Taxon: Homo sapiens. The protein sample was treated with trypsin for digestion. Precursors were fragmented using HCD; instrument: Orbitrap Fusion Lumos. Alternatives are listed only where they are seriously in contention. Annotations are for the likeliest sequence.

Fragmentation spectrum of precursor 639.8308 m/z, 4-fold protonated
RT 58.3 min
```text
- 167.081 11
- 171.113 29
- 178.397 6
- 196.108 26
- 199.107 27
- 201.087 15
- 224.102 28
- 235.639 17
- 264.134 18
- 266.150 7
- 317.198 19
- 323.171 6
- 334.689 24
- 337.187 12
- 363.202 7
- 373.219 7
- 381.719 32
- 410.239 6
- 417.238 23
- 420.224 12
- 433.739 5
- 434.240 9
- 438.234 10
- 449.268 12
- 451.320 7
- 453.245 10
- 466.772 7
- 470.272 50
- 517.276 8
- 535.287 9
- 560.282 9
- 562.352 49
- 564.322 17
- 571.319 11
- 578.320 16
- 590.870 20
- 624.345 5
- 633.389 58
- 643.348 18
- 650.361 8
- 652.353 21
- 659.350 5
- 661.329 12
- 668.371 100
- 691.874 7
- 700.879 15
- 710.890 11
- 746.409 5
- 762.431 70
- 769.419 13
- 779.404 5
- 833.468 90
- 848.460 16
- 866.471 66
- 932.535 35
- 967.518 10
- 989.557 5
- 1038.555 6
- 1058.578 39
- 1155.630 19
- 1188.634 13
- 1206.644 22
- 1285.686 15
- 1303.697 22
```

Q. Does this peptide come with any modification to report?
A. Yes (a TMTpro tag on the N-terminus and phosphorylation on S9).

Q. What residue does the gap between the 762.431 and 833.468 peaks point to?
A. The spacing comes out at 71.037. That corresponds to alanine (A), residue mass 71.037.

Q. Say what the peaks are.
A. y3 +PTR 373.219 | y4 +P 470.272 | y4^2+ 235.639 | y5 +T 571.319 | y6 +P 668.371 | y6^2+ 334.689 | y7 +T 769.419 | y8 +P 866.471 | y8^2+ 433.739 | y9 +T 967.518 | y10 +A 1038.555 | y12 +PA 1206.644 | y13 +P 1303.697 | y13^2+ 652.353 | y14^2+ +P 700.879 | b2 +[TMTpro]-GS 449.268 | b3 +L 562.352 | b4 +A 633.389 | b5 +E 762.431 | b6 +A 833.468 | b7 +V 932.535 | b8 +G 989.557 | y4-NH3 453.245 | y6-H2O 650.361 | y8-H2O 848.460 | y12-H2O 1188.634 | y13-H2O 1285.686 | y13-H2O^2+ 643.348 | y14-H2O^2+ 691.874 | b9-H3PO4 1058.578 | b10-H3PO4 1155.630 | int(AV) 171.113 | int(TP) 199.107 | int(AE) 201.087 | int(PPA) 266.150 | int(PPAA) 337.187 | int(PPPA) 363.202 | int(PPPAA) 434.240 | int(PPAAT) 438.234 | int(PPPAAT) 535.287

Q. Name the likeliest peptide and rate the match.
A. [TMTpro]-GSLAEAVGS[Phospho]PPPAATPTPTPPTR
Probability correct: 99%

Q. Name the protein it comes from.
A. Epsin-1 (EPN1, Q9Y6I3), residues 446 to 468.

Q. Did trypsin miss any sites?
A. None were missed.

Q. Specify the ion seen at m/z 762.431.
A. The ion observed at m/z 762.431 is b5. It represents the first 5 residues (GSLAE), charge 1+.

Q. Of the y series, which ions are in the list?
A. y3, y4, y5, y6, y7, y8, y9, y10, y12, y13 and y14.